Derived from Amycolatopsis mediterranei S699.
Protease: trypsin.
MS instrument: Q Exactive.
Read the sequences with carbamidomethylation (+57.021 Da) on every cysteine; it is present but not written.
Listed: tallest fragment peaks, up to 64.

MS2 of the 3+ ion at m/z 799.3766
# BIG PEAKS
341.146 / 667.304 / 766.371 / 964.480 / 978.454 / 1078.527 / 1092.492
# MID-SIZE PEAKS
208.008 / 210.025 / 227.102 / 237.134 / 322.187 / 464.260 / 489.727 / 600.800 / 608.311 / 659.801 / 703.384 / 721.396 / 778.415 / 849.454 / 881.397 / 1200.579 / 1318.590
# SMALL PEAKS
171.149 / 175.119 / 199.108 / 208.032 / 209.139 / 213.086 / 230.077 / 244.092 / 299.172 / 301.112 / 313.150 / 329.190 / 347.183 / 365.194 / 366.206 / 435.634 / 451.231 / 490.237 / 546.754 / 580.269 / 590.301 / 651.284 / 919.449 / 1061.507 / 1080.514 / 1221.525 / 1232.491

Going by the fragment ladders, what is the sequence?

The precursor m/z of 799.3766 at charge 3+ translates to a neutral mass of 2395.108 Da.

The y series is read from the C-terminus and starts from water plus a proton (19.018):
y1 175.119: +156.101 = R
y2 322.187: +147.068 = F
y3 451.231: +129.044 = E
y4 580.269: +129.038 = E
y5 667.304: +87.035 = S
y6 766.371: +99.067 = V
y7 881.397: +115.026 = D
y8 978.454: +97.057 = P
y9 1092.492: +114.038 = N
y10 1221.525: +129.033 = E
y11 1318.590: +97.065 = P
Difference between MH+ and the last y ion: 1077.53 = an unassigned stretch

For the b series, read from the N-terminus and start from a proton (1.007):
b2 237.134: +236.127 = a mass that would fit H + V
b3 365.194: +128.060 = Q
b4 464.260: +99.066 = V
b6 608.311: +144.051 = a mass that would fit G + S
b7 721.396: +113.085 = L/I
b8 778.415: +57.019 = G
b9 849.454: +71.039 = A
b10 964.480: +115.026 = D
b11 1078.527: +114.047 = N

Sequence with mass gaps: {236.127}QV{144.051}LGADNPENPDVSEEFR. Any L could be I.

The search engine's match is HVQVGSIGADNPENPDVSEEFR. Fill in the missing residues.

The gap of 236.127 is HV, calculated 236.127.
The gap of 144.051 is GS, calculated 144.053.
Its calculated mass is 2395.104 Da, and the precursor gives 2395.108.

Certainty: almost certain
Peak identities: 175.119 -> y1, 199.108 -> int. PE-28, 209.139 -> a2, 213.086 -> int. PD, 227.102 -> int. PE, 230.077 -> int. DN, 237.134 -> b2, 244.092 -> int. EN, 301.112 -> int. ADN, 322.187 -> y2, 341.146 -> int. NPE, 347.183 -> b3-18, 365.194 -> b3, 451.231 -> y3, 464.260 -> b4, 489.727 -> y8^2, 546.754 -> y9^2, 580.269 -> y4, 590.301 -> b6-18, 608.311 -> b6, 651.284 -> y11-17^2, 659.801 -> y11^2, 667.304 -> y5, 703.384 -> b7-18, 721.396 -> b7, 766.371 -> y6, 778.415 -> b8, 849.454 -> b9, 881.397 -> y7, 964.480 -> b10, 978.454 -> y8, 1061.507 -> b11-17, 1078.527 -> b11, 1092.492 -> y9, 1221.525 -> y10, 1318.590 -> y11